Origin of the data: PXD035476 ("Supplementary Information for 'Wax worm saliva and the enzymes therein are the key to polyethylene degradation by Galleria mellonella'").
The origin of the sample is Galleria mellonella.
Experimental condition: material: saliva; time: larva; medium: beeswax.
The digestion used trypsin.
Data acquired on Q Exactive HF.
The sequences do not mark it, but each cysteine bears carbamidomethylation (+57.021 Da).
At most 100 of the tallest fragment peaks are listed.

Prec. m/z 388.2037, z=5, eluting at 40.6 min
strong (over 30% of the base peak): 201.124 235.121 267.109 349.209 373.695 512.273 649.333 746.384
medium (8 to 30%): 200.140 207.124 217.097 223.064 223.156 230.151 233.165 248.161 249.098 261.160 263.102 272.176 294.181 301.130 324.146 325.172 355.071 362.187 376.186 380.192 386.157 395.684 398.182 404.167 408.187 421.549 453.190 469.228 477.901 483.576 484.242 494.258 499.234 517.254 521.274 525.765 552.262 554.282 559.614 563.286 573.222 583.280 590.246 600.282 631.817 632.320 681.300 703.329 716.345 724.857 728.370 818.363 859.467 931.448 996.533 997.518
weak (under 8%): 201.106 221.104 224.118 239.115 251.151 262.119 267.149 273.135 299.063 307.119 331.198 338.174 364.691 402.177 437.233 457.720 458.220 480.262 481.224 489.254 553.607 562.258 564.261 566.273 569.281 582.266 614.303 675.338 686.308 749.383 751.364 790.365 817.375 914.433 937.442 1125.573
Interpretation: LFNLWHEHLPHYTTK with an M+1 precursor
ID confidence: low
Other candidates: LFN(deam)LWHEHLPHYTTK (low)
Deamidation and a 13C precursor both add about 1 Da.
Observed mass: 1935.982 Da (M+1 peak)
Assigned peaks, assuming the first: y2-H2O = 230.151, a2 = 233.165, y2 = 248.161, b2 = 261.160, y5^2 = 325.172, y3-H2O = 331.198, y3 = 349.209, y6-H2O^2 = 364.691, y6^2 = 373.695, EHL internal = 380.192, HEH-H2O internal = 386.157, PHY internal = 398.182, HYT internal = 402.177, HEH internal = 404.167, y10^3 = 421.549, LWH internal = 437.233, WHE internal = 453.190, y11^3 = 483.576, y4-H2O = 494.258, PHYT internal = 499.234, y4 = 512.273, HEHL internal = 517.254, y12^3 = 521.274, y9-H2O^2 = 554.282, y9^2 = 563.286, LWHE internal = 566.273, WHEH internal = 590.246, PHYTT internal = 600.282, y10^2 = 631.817, y10^2 M+1 = 632.320, y5 = 649.333, y11-NH3^2 = 716.345, y11^2 = 724.857, y6-H2O = 728.370, y6 = 746.384, y7 = 859.467, y8 = 996.533, y9 = 1125.573